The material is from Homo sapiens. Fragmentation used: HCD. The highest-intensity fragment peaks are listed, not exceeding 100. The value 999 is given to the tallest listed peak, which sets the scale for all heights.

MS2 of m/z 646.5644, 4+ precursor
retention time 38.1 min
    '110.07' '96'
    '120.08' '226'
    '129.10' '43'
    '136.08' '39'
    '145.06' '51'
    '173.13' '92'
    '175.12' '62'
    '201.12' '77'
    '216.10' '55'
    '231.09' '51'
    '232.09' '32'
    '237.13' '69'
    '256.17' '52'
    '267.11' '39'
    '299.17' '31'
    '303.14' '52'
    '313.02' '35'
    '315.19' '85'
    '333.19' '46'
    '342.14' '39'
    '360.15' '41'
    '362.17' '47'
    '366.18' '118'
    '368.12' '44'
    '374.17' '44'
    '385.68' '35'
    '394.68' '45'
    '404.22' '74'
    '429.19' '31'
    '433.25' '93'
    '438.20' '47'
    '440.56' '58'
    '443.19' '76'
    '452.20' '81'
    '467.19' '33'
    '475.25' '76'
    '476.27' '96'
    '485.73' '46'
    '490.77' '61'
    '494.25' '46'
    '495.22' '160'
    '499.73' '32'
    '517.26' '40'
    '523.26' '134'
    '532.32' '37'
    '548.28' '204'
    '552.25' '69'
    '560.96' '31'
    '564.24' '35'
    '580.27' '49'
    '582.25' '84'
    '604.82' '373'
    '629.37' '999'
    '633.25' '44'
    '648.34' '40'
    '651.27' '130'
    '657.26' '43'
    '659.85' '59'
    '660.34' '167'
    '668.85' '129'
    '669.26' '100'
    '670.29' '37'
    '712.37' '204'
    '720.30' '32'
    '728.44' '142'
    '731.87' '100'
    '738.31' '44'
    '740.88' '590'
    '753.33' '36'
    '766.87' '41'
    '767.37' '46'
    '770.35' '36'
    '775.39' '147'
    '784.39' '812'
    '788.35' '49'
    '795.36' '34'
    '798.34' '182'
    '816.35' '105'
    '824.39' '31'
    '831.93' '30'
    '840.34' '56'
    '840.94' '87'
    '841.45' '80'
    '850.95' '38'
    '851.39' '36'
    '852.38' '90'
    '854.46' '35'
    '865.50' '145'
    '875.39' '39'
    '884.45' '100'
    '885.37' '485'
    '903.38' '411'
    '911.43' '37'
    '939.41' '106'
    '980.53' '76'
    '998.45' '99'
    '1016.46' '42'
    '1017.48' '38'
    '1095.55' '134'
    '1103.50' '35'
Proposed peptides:
* DLHESSFSLSGSQIDDHVPKRASA - 99%
PTMs: none
Elemental formula: C109H171N33O40
Theoretical neutral mass: 2582.2361 Da
Error: -2.9 ppm
Share of listed intensity explained: 78%
Observed mass: 2582.228 Da
What each peak is: {"y6": 629.37, "y15(2+)": 784.39, "y14(2+)": 740.88, "b8-H2O": 885.37, "b8": 903.38, "y11(2+)": 604.82, "Imm-F": 120.08, "y10(2+)": 548.28, "y13(2+)": 712.37, "b7-H2O": 798.34, "y12-NH3(2+)": 660.34, "b4": 495.22, "y15-H2O(2+)": 775.39, "y8": 865.50, "y7": 728.44, "y15(3+)": 523.26, "y10": 1095.55, "b6-H2O": 651.27, "y12(2+)": 668.85, "b3": 366.18, "b7": 816.35, "y14-H2O(2+)": 731.87, "y17(2+)": 884.45, "b9-H2O": 998.45, "Imm-H": 110.07, "y8(2+)": 433.25, "y16(2+)": 840.94, "y6(2+)": 315.19, "b5": 582.25, "b8(2+)": 452.20, "a2": 201.12, "b8-H2O(2+)": 443.19, "y13(3+)": 475.25, "y9": 980.53, "y4": 404.22, "b10(2+)": 552.25, "internal HV": 237.13, "y12-H2O(2+)": 659.85, "internal SQ": 216.10, "internal SG": 145.06, "a7": 788.35, "y14(3+)": 494.25, "internal DDH": 368.12, "b9": 1016.46, "internal SGSQ": 360.15, "a8": 875.39, "internal HE": 267.11, "y5": 532.32, "b5-H2O": 564.24, "b10": 1103.50, "internal DDHV": 467.19, "internal SGS": 232.09, "b9-H2O(2+)": 499.73, "y16(3+)": 560.96, "y16-H2O(2+)": 831.93}